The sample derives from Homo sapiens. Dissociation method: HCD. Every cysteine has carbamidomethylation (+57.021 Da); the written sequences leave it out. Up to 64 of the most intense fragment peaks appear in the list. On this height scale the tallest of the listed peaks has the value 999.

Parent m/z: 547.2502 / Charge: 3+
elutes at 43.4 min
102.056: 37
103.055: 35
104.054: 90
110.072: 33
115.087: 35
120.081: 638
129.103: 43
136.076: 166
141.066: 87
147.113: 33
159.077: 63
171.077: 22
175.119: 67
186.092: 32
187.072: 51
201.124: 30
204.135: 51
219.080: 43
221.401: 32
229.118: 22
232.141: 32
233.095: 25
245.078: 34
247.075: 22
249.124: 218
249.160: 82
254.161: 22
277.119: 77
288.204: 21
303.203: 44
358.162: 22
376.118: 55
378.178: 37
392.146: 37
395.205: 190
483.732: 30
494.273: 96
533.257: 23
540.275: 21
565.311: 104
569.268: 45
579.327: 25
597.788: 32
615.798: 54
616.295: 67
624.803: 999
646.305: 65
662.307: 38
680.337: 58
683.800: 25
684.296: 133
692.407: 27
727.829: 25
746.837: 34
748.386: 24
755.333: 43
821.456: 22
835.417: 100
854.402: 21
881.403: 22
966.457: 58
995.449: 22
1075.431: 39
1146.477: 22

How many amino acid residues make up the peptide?
The peptide is 14 residues long.

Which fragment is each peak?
{"y(1) +R": 175.12, "y(2) +G": 232.14, "y(3) +Y": 395.21, "y(4) +V": 494.27, "y(5) +A": 565.31, "y(6) +D": 680.34, "y(9) +DAE": 995.45, "y(11)++ +PR": 624.80, "y(13)++ +ED": 746.84, "b(2) +FE": 277.12, "b(3) +D": 392.15, "b(9)": 1075.43, "b(10) +A": 1146.48, "y(3)-NH3": 378.18, "y(11)-H2O++": 615.80, "y(11)-NH3++": 616.30, "a(2)": 249.12, "internal DA-CO": 159.08, "internal DA": 187.07, "internal ED": 245.08, "internal PR": 254.16, "internal PRDAE": 569.27, "internal PRDAED": 684.30, "imm(E)": 102.06, "imm(F)": 120.08, "imm(Y)": 136.08}

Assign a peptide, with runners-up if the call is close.
FEDPRDAEDAVYGR 99%

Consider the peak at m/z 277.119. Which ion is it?
m/z 277.119 is labelled b(2), which refers to the first 2 residues (FE), charge 1+.